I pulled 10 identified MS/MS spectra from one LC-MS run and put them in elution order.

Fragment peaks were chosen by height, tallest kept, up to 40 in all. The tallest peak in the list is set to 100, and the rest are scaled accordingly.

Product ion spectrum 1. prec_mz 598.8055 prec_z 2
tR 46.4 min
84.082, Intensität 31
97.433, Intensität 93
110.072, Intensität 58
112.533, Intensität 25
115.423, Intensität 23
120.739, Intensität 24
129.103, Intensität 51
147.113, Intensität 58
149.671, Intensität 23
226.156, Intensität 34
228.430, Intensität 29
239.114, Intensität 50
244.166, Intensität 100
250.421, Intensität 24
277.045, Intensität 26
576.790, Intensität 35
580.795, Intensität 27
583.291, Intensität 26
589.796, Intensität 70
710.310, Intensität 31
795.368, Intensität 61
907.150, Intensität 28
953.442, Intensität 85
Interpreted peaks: 84.082 -> imm. K-NH3, 129.103 -> y1-H2O+, 147.113 -> y1+, 226.156 -> y2-H2O+, 244.166 -> y2+, 583.291 -> b7+, 589.796 -> precursor-H2O++, 795.368 -> b9+, 953.442 -> b11+
Peptide: SRGPAGGPDGTPK
How sure: highly likely, 90%

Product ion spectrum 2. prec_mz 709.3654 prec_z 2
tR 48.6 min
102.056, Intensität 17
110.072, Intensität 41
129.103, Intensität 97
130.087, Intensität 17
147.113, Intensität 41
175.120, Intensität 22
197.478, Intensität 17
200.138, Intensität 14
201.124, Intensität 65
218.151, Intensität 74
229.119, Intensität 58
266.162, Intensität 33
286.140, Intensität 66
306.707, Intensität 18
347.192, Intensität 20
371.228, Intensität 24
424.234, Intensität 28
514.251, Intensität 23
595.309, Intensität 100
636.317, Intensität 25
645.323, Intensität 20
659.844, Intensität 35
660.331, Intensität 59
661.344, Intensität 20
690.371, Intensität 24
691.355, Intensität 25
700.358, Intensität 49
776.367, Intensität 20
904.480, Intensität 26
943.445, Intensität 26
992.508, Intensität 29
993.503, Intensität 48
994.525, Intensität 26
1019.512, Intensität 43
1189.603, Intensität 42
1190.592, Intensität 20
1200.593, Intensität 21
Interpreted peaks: 102.056 -> imm. E, 129.103 -> y1-H2O+, 130.087 -> y1-NH3+, 147.113 -> y1+, 200.138 -> y2-H2O+, 201.124 -> a2+, 218.151 -> y2+, 229.119 -> b2+, 286.140 -> b3+, 347.192 -> y3+, 514.251 -> b5+, 595.309 -> y11++, 636.317 -> b12++, 661.344 -> y6+, 700.358 -> precursor-H2O++, 776.367 -> y7+, 904.480 -> y8+, 943.445 -> b9+, 1019.512 -> y9+, 1189.603 -> y11+, 1200.593 -> b11+
Peptide: VEGLDKDGEKEAK
How sure: almost certain, 99%

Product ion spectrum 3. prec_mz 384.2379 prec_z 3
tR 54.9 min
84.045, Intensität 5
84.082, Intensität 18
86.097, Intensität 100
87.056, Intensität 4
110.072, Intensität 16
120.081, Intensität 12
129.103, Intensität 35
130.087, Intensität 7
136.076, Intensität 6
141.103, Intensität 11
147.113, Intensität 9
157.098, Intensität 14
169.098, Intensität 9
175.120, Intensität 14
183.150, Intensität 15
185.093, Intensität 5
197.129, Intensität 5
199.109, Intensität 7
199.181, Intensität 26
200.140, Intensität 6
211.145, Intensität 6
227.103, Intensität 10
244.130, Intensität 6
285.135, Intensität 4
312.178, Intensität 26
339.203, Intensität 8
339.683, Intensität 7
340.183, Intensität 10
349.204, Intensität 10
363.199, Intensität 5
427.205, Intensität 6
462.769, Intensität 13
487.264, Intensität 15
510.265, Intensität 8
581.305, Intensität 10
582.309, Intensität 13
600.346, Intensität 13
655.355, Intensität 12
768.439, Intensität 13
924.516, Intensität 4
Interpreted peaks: 84.045 -> imm. E-H2O, 84.082 -> imm. K-NH3, 86.097 -> imm. L/I, 87.056 -> imm. N, 110.072 -> imm. H, 129.103 -> y1-H2O+, 130.087 -> y1-NH3+, 147.113 -> y1+, 199.181 -> a2+, 462.769 -> y8++, 655.355 -> y5+, 768.439 -> y6+
Peptide: IIGVINEHKK
How sure: highly likely, 90%

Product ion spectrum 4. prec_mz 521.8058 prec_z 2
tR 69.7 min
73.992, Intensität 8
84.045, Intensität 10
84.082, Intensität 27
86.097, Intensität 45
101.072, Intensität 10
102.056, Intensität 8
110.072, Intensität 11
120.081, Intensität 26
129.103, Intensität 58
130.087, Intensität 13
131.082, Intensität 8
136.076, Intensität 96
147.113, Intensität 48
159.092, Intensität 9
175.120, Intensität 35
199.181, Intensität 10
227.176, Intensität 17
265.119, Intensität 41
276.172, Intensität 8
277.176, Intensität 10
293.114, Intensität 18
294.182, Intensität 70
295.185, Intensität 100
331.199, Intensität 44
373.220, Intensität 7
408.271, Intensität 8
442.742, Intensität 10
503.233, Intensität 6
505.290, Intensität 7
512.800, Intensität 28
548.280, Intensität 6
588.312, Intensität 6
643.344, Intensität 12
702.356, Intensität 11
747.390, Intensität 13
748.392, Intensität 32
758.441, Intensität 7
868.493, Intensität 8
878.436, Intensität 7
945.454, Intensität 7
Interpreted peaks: 84.045 -> imm. E-H2O, 86.097 -> imm. L/I, 101.072 -> a1+, 102.056 -> imm. E, 175.120 -> y1+, 512.800 -> precursor-H2O++, 758.441 -> y6+, 868.493 -> b7+
Peptide: QRVELLER
How sure: highly likely, 90%

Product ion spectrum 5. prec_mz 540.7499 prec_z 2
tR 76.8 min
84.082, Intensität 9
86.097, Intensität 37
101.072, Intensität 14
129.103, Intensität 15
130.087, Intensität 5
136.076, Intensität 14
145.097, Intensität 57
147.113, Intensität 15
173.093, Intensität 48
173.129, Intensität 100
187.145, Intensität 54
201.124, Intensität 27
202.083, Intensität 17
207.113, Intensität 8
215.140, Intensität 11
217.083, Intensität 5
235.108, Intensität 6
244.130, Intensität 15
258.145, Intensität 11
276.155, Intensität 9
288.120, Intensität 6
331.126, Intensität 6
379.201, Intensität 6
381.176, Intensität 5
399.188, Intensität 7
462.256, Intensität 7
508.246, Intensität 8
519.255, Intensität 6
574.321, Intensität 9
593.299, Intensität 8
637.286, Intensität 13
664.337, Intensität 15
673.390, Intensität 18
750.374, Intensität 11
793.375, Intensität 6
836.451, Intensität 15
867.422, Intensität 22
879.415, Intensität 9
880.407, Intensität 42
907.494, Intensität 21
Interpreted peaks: 84.082 -> imm. K-NH3, 86.097 -> imm. L/I, 129.103 -> y1-H2O+, 130.087 -> y1-NH3+, 147.113 -> y1+, 202.083 -> b2+, 331.126 -> b3+, 379.201 -> y3+, 508.246 -> y4+, 637.286 -> y5+, 750.374 -> y6+, 879.415 -> y7+
Peptide: SNELEEMTK
How sure: almost certain, 99%
Probable co-eluting peptide: SLSEAMSVEK/2 at m/z 540.77, with 201.124 -> b2+, 276.155 -> y2+, 462.256 -> y4+, 593.299 -> y5+, 664.337 -> y6+, 793.375 -> y7+, 880.407 -> y8+

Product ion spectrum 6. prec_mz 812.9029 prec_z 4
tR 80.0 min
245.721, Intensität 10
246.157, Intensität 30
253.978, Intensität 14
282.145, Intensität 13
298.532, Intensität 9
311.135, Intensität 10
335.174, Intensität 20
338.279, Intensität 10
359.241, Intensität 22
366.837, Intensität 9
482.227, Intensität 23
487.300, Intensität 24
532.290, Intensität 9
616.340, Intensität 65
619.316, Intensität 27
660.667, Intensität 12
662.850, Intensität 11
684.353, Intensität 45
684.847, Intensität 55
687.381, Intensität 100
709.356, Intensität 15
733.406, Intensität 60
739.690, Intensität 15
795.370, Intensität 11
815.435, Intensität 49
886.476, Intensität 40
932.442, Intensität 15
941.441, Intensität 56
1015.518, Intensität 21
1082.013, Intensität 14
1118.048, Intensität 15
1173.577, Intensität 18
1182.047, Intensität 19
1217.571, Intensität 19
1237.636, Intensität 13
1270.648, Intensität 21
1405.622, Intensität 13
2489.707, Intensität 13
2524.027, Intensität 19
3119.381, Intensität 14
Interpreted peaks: 246.157 -> y2+, 282.145 -> int PPS, 359.241 -> y3+, 482.227 -> int PPSAE, 487.300 -> y4+, 616.340 -> y5+, 684.353 -> y13++, 687.381 -> y6+, 815.435 -> y7+, 886.476 -> y8+, 932.442 -> b19-H2O++, 941.441 -> b19++, 1015.518 -> y9+, 1082.013 -> b22++, 1173.577 -> y11+, 1182.047 -> b24++, 1217.571 -> b25++, 1270.648 -> y12+
Peptide: VSGTNGSEKPSEKPAPDEAPPSAEAQAEQLAR
How sure: highly likely, 90%

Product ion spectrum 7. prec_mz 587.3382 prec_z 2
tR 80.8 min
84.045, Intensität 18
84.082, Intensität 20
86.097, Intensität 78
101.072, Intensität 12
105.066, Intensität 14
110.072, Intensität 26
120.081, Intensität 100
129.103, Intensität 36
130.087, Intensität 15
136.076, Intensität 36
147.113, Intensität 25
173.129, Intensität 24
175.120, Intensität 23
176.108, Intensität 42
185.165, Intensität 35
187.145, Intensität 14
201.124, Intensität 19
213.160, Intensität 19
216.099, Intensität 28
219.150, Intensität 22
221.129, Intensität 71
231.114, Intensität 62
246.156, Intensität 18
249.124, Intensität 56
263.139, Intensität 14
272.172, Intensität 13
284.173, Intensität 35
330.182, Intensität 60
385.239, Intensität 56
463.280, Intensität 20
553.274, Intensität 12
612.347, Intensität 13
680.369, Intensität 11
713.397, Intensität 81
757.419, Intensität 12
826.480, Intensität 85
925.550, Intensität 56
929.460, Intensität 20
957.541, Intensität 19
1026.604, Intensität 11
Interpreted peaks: 84.082 -> imm. K-NH3, 86.097 -> imm. L/I, 110.072 -> imm. H, 120.081 -> imm. F, 129.103 -> y1-H2O+, 130.087 -> y1-NH3+, 147.113 -> y1+, 173.129 -> int TV-CO, 185.165 -> int VI-CO, 201.124 -> int TV, 213.160 -> int VI, 216.099 -> int TN, 221.129 -> a2+, 231.114 -> b2-H2O+, 249.124 -> b2+, 284.173 -> y2+, 330.182 -> b3-H2O+, 463.280 -> y8++, 612.347 -> y5+, 713.397 -> y6+, 826.480 -> y7+, 925.550 -> y8+, 1026.604 -> y9+
Peptide: FTVITNTLHK
How sure: almost certain, 99%

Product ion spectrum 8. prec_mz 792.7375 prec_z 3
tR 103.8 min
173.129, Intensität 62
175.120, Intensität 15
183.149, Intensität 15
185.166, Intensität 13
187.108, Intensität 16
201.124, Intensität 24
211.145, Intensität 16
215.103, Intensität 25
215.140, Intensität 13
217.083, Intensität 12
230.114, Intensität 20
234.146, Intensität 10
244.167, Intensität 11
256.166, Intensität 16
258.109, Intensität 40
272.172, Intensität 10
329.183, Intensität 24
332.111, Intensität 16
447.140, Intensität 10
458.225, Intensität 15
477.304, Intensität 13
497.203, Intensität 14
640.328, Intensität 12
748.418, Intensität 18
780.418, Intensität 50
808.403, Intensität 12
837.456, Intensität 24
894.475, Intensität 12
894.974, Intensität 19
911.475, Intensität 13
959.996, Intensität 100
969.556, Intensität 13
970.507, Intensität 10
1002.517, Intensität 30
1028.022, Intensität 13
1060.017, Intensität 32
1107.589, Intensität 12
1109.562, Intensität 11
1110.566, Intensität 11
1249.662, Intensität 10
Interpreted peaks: 173.129 -> a2+, 201.124 -> b2+, 230.114 -> int AAS, 256.166 -> int IAA, 329.183 -> b3+, 332.111 -> int SED, 458.225 -> b4+, 477.304 -> y4+, 808.403 -> y7+, 911.475 -> y18++, 959.996 -> y19++, 1107.589 -> y10+, 1249.662 -> y12+
Peptide: TVQEPPGSMSIAASLVSEDTKTK
How sure: highly likely, 90%

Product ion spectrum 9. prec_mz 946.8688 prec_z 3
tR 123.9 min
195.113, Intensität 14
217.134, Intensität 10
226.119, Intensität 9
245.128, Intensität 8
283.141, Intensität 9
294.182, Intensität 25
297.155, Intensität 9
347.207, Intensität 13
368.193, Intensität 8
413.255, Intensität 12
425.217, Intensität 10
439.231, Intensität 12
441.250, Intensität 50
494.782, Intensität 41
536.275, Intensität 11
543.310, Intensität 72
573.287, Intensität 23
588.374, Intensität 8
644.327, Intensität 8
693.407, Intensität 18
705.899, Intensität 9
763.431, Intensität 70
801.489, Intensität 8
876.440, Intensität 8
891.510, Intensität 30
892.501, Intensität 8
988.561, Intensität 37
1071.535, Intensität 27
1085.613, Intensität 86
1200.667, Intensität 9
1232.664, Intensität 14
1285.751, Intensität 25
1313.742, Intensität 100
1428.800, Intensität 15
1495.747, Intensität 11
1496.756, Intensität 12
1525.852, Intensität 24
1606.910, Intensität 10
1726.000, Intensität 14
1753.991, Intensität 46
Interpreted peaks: 195.113 -> int PP, 217.134 -> int FP-CO, 226.119 -> int PQ, 245.128 -> int FP, 283.141 -> b3+, 294.182 -> int PPV, 347.207 -> y6++, 441.250 -> int PPVF, 494.782 -> y9++, 543.310 -> y10++, 693.407 -> y6+, 705.899 -> b13++, 763.431 -> y14++, 876.440 -> b8-NH3+, 891.510 -> y8+, 988.561 -> y9+, 1085.613 -> y10+, 1200.667 -> b11+, 1285.751 -> a12+, 1313.742 -> b12+, 1428.800 -> y13+, 1525.852 -> y14+, 1606.910 -> b15+, 1726.000 -> a16+, 1753.991 -> b16+
Peptide: QGPPRPPYPPLLPPVFPPPTPPPQVR
How sure: highly likely, 90%

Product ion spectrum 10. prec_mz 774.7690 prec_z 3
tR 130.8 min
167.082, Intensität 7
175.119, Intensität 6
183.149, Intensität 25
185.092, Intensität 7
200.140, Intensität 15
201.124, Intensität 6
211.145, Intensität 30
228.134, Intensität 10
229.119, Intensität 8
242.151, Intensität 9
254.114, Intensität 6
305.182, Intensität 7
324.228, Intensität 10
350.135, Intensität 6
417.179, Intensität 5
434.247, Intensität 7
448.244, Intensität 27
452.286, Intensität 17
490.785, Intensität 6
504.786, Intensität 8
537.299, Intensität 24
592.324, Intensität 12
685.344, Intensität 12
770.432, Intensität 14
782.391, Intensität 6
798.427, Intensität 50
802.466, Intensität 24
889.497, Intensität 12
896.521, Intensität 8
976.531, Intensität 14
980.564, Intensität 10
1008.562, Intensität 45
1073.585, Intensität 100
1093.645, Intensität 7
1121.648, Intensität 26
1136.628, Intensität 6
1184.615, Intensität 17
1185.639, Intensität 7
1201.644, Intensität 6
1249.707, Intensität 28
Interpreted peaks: 167.082 -> int PS-H2O, 183.149 -> int LP-CO, 185.092 -> int PS, 200.140 -> y2-H2O+, 201.124 -> y2-NH3+, 211.145 -> int LP, 242.151 -> int LQ, 305.182 -> y3+, 324.228 -> int LLP, 448.244 -> b8++, 452.286 -> int PLLQ, 504.786 -> b9++, 537.299 -> y11++, 592.324 -> y12-H2O++, 685.344 -> b6+, 770.432 -> a7+, 798.427 -> b7+, 802.466 -> y8+, 889.497 -> y9+, 976.531 -> y10+, 980.564 -> a9+, 1008.562 -> b9+, 1073.585 -> y11+, 1121.648 -> b10+, 1184.615 -> y12-NH3+, 1201.644 -> y12+, 1249.707 -> b11+
Peptide: GRDWGLLPLLQPSSPSSLLSAK
How sure: highly likely, 90%

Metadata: Sample from Mus musculus. FACS-sorted germ cells lysed in 5% SDS, reduced, alkylated, trypsin digested on S-Trap, StageTip desalted; nanoLC C18 120-min gradient, Q Exactive Plus data-dependent HCD top15, label-free quantification. The proteins had been digested by trypsin. Instrument and fragmentation method: Q Exactive Plus, HCD.